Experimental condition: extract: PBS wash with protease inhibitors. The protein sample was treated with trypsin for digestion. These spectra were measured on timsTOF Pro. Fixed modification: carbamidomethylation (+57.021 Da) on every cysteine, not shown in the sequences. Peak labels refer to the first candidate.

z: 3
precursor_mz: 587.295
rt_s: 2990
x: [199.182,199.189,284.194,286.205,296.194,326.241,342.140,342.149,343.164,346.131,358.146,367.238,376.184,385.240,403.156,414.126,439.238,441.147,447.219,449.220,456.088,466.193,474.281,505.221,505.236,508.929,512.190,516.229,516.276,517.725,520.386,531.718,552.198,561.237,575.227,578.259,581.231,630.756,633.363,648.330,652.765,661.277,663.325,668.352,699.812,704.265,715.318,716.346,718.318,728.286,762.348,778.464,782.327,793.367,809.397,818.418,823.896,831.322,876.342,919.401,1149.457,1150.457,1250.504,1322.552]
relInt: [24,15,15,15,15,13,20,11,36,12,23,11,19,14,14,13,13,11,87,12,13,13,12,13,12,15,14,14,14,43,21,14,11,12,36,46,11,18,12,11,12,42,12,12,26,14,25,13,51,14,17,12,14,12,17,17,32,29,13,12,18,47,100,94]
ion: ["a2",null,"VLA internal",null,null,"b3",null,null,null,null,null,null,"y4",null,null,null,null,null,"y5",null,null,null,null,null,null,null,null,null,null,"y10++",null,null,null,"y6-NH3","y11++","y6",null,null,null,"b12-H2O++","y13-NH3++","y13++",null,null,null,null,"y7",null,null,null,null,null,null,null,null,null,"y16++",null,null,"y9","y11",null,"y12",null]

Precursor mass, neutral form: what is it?
Taking the proton mass 1.00728 off the m/z and then multiplying by 3 gives 1758.863 Da.

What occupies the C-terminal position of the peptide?
The residue is lysine (K).

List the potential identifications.
LLVLATDDGFHMAGDGK [0.99]

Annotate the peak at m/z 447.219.
Assignment for m/z 447.219: y5, i.e. the last 5 residues (AGDGK), charge 1+.

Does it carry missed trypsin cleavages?
No, none.

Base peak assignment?
Peak at m/z 1250.504, assigned y12: the last 12 residues (TDDGFHMAGDGK), charge 1+.